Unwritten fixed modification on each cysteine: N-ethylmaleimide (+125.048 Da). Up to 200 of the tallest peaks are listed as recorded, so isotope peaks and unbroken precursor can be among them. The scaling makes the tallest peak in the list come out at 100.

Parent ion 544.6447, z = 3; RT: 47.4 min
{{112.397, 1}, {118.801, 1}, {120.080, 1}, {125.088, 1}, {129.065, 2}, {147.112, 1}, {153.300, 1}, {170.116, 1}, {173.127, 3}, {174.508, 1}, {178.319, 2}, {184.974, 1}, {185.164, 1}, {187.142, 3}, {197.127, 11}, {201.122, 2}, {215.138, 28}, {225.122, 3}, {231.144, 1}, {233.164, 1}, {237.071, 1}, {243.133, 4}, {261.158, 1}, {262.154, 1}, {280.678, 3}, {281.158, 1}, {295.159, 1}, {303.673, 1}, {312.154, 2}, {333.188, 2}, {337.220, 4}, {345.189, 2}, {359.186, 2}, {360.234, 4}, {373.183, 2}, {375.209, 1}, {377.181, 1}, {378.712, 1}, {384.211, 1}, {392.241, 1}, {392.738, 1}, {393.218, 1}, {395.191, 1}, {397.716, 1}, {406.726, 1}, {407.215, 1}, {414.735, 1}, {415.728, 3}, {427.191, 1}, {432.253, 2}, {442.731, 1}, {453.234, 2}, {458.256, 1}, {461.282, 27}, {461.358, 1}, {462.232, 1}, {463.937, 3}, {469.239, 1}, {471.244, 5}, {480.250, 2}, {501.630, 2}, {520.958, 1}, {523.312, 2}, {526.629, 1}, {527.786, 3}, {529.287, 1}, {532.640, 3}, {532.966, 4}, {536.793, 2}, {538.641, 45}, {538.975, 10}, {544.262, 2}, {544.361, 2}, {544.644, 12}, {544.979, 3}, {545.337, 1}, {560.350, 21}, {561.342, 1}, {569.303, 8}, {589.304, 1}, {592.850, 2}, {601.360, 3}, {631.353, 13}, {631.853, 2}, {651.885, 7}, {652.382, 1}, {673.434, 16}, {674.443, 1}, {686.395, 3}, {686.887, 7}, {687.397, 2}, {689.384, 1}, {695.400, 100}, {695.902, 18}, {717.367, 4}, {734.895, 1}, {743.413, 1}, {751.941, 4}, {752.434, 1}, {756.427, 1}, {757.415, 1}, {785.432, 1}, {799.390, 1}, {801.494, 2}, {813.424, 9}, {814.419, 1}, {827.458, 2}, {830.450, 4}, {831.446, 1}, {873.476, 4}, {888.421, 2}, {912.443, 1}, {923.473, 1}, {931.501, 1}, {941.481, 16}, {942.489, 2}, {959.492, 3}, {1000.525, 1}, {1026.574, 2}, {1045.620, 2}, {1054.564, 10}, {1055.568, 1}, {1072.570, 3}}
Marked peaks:
y1 +K	147.11
y3 +GR	360.23
y4 +T	461.28
y4²⁺	231.14
y5 +V	560.35
y5²⁺	280.68
y6 +L	673.43
y6²⁺	337.22
y7 +Q	801.49
y9 +PF	1045.62
y9²⁺	523.31
y10²⁺ +R	601.36
y11²⁺ +T	651.89
y12²⁺ +S	695.40
y12³⁺	463.94
y13²⁺ +I	751.94
y13³⁺	501.63
b2 +EI	243.13
b8	959.49
b8²⁺	480.25
b9 +L	1072.57
b9²⁺	536.79
b13²⁺	743.41
y7-H2O²⁺	392.24
y7-NH3²⁺	392.74
y10-NH3²⁺	592.85
y12-H2O²⁺	686.40
y12-NH3²⁺	686.89
b2-H2O	225.12
b3-H2O	312.15
b5-H2O	569.30
b7-H2O	813.42
b7-H2O²⁺	407.22
b8-H2O	941.48
b8-H2O²⁺	471.24
b9-H2O	1054.56
b9-H2O²⁺	527.79
b13-NH3²⁺	734.90
a2	215.14
a8	931.50
parent-H2O³⁺	538.64
parent³⁺	544.64
int(IS-CO)	173.13
int(IS)	201.12
int(STR)	345.19
int(PFQ)	373.18
int(RPFQ)	529.29
Imm-F	120.08
parent-H2O³⁺+i	538.98
parent³⁺+i	544.98
y11²⁺+i	652.38
y6+i	674.44
y12²⁺+i	695.90
b8-H2O+i	942.49
b9-H2O+i	1055.57
Likeliest peptide: EISTRPFQLVTGRK
ID confidence: very high
Could also be: -
Modifications: none
Theoretical neutral mass: 1630.9155 Da
Bond coverage: 11 of 13
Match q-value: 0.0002
Precursor neutral mass: 1630.912 Da
Stretches of unproven order: P6-F7, G12-R13

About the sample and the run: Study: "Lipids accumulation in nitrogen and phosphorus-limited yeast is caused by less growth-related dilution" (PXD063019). Organisms in this study: Yarrowia lipolytica and Rhodotorula toruloides. Sample conditions: strain: IFO0880; material: cells; method: label-free data-dependent acquisition, Orbitrap Fusion Lumos. Peptides were generated by digestion with trypsin. The method of fragmentation was HCD.